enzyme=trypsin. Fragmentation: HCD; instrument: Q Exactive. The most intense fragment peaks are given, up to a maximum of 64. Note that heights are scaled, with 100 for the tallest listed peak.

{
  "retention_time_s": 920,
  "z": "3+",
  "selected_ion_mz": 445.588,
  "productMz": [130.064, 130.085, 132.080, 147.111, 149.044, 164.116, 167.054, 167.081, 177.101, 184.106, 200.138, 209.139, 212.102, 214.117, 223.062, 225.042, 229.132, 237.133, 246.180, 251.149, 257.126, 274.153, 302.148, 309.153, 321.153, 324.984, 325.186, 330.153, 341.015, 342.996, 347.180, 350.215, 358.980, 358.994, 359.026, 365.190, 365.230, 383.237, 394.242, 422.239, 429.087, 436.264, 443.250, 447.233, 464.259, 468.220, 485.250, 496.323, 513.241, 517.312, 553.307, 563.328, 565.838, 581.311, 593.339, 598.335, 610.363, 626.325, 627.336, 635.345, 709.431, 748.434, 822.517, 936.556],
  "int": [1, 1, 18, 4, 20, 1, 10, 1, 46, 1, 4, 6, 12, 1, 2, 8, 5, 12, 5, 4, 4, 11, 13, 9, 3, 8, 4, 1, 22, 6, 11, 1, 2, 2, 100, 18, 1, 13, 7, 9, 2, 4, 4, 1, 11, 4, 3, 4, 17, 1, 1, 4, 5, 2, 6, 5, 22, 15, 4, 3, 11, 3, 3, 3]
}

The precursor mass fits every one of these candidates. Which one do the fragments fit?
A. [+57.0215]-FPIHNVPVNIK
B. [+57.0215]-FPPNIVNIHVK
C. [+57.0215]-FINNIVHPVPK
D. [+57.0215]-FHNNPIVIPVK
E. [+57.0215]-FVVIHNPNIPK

[+57.0215]-FPPNIVNIHVK, listed as B. Series b and y, matched ions: 4 for A, 13 for B, 2 for C, 3 for D and 2 for E.

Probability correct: 0.90
Ion assignments: 130.085 y1-NH3, 147.111 y1, 177.101 a1, 246.180 y2, 274.153 a2, 302.148 b2, 309.153 int(PPN), 325.186 int(PNI), 350.215 int(IHV), 365.190 int(NIH), 365.230 y3-H2O, 383.237 y3, 422.239 int(PPNI), 464.259 int(VNIH), 485.250 a4, 496.323 y4, 513.241 b4, 517.312 y9 2+, 565.838 y10 2+, 593.339 y5-NH3, 598.335 a5, 610.363 y5, 626.325 b5, 635.345 int(PPNIVN), 709.431 y6, 822.517 y7, 936.556 y8